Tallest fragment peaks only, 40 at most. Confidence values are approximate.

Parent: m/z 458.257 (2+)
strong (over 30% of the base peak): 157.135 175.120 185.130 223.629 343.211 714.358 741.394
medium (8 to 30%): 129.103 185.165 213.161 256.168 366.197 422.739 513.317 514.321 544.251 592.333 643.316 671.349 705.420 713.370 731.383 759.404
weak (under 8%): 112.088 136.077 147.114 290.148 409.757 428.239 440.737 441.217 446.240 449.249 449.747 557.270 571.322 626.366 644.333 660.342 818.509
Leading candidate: ALAVDRDR
How sure: 99%
Calculated monoisotopic mass: 914.4934 Da
Explained intensity: 52%
Bonds covered: 5 of 7
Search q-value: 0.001
Identified fragments: 112.09 imm(R-NH3), 157.14 a2, 175.12 y1, 185.13 b2, 256.17 b3, 290.15 y2, 366.20 y6 2+, 422.74 y7 2+, 428.24 y3-H2O, 449.25 parent-H2O 2+, 449.75 parent-NH3 2+, 544.25 y4-NH3, 626.37 b6, 643.32 y5-NH3, 660.34 y5, 713.37 y6-H2O, 714.36 y6-NH3, 731.38 y6, 741.39 b7

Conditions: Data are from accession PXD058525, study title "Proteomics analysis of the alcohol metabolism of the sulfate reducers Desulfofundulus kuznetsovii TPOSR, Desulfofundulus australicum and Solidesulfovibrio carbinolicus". Sample details: material: cells; genotype: wild type; treatment: electron donor: ethanol; dose: 20 mM; medium: sulfate basal medium with cobalt and vitamin B12; time: mid-exponential phase. Proteins were digested with trypsin. Acquisition: HCD on Orbitrap Exploris 480.